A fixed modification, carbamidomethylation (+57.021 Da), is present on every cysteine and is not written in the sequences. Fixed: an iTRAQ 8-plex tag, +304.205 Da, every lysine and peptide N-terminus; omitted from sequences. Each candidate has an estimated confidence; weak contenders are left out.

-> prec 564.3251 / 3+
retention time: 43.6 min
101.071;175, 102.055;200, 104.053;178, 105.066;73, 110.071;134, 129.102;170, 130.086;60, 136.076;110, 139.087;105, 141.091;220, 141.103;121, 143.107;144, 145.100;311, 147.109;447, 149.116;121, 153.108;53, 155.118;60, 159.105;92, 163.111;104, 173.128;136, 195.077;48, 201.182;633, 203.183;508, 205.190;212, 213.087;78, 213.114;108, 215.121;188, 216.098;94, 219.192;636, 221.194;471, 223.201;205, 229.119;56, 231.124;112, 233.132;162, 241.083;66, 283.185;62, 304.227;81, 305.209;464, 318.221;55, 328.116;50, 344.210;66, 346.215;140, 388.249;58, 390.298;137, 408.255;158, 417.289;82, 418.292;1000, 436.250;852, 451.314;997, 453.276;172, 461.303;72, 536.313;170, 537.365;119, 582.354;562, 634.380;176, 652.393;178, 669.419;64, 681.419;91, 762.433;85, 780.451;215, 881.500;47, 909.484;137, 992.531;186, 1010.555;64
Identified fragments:
101.071	imm(Q)
102.055	imm(E)
104.053	imm(M)
305.209	whole tag
390.298	a1
418.292	b1
451.314	y1
537.365	a2
582.354	y2
634.380	b3-H2O
652.393	b3
681.419	y3
762.433	b4-H2O
780.451	b4
881.500	a5
909.484	b5
992.531	b6-H2O
1010.555	b6
Proposed sequence: LFSQETVMK (0.99)
Modified residues: only the fixed ones; Formula: C62[13C]14H127N17[15N]2O21S; Calculated monoisotopic mass: 1689.9585 Da; Mass error: -3.0 ppm; Matched intensity: 38%; Neutral mass: 1689.953 Da

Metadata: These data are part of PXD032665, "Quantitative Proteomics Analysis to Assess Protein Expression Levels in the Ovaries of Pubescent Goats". Source organism: Capra hircus. Conditions of this sample: strain: Anhui white goat; material: ovary; itraq mix: prepubertal and pubertal ovaries. Digested with trypsin. These spectra were measured on Q Exactive HF.